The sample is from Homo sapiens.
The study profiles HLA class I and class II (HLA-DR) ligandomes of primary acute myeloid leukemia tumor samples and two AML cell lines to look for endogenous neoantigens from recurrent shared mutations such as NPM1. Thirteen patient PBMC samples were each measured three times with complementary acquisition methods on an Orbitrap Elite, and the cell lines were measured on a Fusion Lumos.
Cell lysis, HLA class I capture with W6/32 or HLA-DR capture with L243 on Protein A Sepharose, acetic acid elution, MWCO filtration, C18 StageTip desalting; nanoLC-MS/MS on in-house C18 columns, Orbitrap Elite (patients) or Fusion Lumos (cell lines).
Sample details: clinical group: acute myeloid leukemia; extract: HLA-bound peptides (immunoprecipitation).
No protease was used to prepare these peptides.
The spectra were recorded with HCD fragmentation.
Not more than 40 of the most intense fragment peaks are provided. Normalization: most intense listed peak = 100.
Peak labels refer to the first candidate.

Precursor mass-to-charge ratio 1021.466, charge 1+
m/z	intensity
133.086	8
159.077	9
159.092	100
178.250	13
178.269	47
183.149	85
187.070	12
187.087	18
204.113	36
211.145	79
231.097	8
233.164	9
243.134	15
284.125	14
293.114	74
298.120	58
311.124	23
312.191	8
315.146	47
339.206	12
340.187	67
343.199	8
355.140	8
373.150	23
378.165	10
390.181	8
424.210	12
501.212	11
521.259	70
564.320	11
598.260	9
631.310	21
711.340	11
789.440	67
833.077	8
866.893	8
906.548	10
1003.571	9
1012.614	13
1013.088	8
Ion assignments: 159.077 (a(2)); 159.092 (imm. W); 187.070 (b(2)); 293.114 (y(2)-H2O); 311.124 (y(2)); 340.187 (PIE internal); 373.150 (b(3)); 424.210 (y(3)); 501.212 (b(4)); 521.259 (y(4)); 598.260 (b(5)); 631.310 (y(5)-H2O); 711.340 (b(6))
Candidate sequences:
#1 GEWQPIEY (prob. 99%)
PTMs: none
Formula: C48H64N10O15
Calculated monoisotopic mass: 1020.4553 Da
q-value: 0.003
Protein match: Acyl-CoA 6-desaturase (FADS2, O95864)
Protein positions: 242-249
Protein's organism: Homo sapiens
Observed mass: 1020.459 Da